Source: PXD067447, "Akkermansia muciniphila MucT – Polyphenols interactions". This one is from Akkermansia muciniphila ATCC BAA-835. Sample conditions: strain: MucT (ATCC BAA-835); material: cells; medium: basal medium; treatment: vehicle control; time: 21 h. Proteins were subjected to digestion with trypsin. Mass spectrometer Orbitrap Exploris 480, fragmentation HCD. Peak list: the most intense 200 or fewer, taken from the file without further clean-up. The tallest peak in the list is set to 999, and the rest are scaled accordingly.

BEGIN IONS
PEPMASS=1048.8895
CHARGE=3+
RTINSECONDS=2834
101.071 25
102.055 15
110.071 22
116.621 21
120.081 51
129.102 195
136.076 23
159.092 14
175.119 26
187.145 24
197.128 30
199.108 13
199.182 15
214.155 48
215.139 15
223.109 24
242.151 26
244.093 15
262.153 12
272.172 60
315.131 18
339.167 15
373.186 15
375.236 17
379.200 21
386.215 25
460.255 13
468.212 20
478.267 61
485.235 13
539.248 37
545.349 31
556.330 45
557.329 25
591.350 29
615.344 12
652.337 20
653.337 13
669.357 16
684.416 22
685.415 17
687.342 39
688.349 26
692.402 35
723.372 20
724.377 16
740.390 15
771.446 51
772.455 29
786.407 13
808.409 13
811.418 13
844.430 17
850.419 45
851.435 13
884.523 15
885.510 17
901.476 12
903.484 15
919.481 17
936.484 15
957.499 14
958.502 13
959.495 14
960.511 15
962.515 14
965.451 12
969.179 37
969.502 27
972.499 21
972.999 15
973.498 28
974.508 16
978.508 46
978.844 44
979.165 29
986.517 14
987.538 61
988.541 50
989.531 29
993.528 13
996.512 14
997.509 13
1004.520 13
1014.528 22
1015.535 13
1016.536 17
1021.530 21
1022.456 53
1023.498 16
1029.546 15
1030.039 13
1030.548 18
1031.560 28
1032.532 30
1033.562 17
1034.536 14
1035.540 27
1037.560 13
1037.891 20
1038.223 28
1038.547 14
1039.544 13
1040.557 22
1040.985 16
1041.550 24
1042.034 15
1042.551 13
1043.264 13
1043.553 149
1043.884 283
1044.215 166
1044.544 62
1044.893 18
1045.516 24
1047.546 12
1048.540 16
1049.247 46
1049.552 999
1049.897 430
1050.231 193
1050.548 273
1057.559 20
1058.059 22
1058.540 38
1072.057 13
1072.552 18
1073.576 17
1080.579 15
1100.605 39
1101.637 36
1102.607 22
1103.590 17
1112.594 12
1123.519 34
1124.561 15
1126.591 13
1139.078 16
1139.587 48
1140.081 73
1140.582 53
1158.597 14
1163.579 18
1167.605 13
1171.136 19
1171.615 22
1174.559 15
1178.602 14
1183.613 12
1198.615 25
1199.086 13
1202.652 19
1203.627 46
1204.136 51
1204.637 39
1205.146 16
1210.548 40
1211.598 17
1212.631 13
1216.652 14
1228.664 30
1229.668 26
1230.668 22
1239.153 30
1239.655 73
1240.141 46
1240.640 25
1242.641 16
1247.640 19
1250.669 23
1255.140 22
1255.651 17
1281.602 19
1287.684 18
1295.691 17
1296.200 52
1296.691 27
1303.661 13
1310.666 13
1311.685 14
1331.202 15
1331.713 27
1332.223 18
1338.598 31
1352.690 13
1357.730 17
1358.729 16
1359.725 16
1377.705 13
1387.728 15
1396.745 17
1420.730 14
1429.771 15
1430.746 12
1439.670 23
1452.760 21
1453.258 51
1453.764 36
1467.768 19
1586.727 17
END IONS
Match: QINEALAKYGIGSIEEAEQLCLSKGINPR
Reliability: firm, 99%
Modified residues: none
Molecular formula: C136H226N38O45S
Calculated monoisotopic mass: 3143.6285 Da
Precursor error: +5.8 ppm
Explained intensity: 15%
Backbone bonds with an ion: 16 of 28
Taxon: Akkermansia muciniphila
Annotated peaks: a1 (101.07) | E immonium (102.06) | Y immonium (136.08) | y1 (175.12) | a2 (214.16) | b2 (242.15) | y2 (272.17) | internal-NEA (315.13) | b3-NH3 (339.17) | y3 (386.22) | b4-NH3 (468.21) | b4 (485.24) | b5-NH3 (539.25) | y5 (556.33) | y5 isotope (557.33) | b6-NH3 (652.34) | b6-NH3 isotope (653.34) | b6 (669.36) | y6 (684.42) | y6 isotope (685.42) | b7-NH3 (723.37) | b7-NH3 isotope (724.38) | b7 (740.39) | y7 (771.45) | y7 isotope (772.46) | b16-NH3++ (850.42) | y8 (884.52) | y18++ (972.50) | y18++ isotope (973.00) | y18++ 2nd isotope (973.50) | y9 (987.54) | y9 isotope (988.54) | b9-NH3 (1014.53) | b9-NH3 isotope (1015.54) | b9 (1031.56) | y20++ (1057.56) | y20++ isotope (1058.06) | y21++ (1139.08) | b22-H2O++ (1178.60) | y12 (1357.73) | y12 isotope (1358.73) | y12 2nd isotope (1359.73)